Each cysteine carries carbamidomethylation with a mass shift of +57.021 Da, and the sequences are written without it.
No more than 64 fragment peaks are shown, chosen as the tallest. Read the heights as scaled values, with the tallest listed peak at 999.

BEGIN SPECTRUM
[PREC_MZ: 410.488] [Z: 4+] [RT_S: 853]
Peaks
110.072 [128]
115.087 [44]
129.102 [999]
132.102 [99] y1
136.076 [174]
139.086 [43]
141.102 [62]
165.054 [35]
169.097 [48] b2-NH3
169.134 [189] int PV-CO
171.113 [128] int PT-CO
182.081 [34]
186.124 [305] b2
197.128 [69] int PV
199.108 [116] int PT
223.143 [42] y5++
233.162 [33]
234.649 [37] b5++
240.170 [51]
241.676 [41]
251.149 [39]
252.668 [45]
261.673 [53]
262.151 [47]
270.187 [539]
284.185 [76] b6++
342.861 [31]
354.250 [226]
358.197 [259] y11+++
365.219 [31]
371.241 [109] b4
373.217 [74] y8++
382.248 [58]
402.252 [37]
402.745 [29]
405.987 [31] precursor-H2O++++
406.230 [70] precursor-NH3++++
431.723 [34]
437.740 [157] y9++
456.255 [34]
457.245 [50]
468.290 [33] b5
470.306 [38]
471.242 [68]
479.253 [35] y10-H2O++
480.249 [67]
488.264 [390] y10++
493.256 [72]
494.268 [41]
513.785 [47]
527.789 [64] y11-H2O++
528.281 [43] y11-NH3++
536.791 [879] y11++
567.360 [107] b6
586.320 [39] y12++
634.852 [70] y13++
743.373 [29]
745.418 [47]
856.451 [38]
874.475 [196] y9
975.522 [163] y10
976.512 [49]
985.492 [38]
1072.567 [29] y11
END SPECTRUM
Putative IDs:
  GKGKPVPTQ[+0.9840]GSRKGGAL (confidence 99%)
Chemical formula: C70H123N23O22 | Calculated monoisotopic mass: 1637.9213 Da | Share of listed intensity explained: 53% | Backbone bonds with an ion: 9 of 16 | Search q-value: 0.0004 | Protein match: 2',3'-cyclic-nucleotide 3'-phosphodiesterase (CNP, P09543) | Residues: 399-415 | Protein's organism: Homo sapiens | Order taken from the database: G1-K2, G3-K4, G10-R12, K13-A16

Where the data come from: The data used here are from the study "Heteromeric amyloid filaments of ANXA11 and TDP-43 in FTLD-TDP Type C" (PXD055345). The sample analysed here came from Homo sapiens. Sample conditions: material: prefrontal cortex, sarkosyl-insoluble filament extract; clinical group: FTLD-TDP type C; extract: sarkosyl-insoluble, chymotrypsin digest; fraction: 3. enzyme=chymotrypsin. Setup: Q Exactive Plus, HCD.